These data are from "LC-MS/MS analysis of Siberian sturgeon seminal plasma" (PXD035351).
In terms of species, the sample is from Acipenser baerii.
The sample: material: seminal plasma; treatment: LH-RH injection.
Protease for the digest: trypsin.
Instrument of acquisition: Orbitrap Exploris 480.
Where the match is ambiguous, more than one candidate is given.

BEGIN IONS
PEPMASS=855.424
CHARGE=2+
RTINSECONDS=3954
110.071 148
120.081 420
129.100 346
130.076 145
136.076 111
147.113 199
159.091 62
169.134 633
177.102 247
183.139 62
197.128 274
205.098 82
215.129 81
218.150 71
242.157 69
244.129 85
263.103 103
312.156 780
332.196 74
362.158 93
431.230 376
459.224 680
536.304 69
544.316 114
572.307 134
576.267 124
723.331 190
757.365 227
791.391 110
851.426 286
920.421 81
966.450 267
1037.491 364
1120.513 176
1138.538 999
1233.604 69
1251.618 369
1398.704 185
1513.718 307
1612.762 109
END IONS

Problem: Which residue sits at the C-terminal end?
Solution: Lysine (K)

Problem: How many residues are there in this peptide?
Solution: 15 residues long.

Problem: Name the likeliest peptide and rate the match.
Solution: PVDFITADKFDENAK
Certainty: 99%

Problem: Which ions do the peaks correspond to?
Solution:
y1: 147.113
y2: 218.150
y3: 332.196
y5: 576.267
y6: 723.331
y7: 851.426
y8: 966.450
y9: 1037.491
y10: 1138.538
y11: 1251.618
y13: 1513.718
y13 2+: 757.365
b2: 197.128
b3: 312.156
b4: 459.224
b5: 572.307
y11-H2O: 1233.604
a2: 169.134
a4: 431.230
a5: 544.316
int. DK: 244.129
int. DF: 263.103
imm F: 120.081

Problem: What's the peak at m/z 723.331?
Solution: m/z 723.331 = y6; the last 6 residues (FDENAK), charge 1+.

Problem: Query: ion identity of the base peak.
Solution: Peak m/z 1138.538 -> y10: the last 10 residues (TADKFDENAK), charge 1+.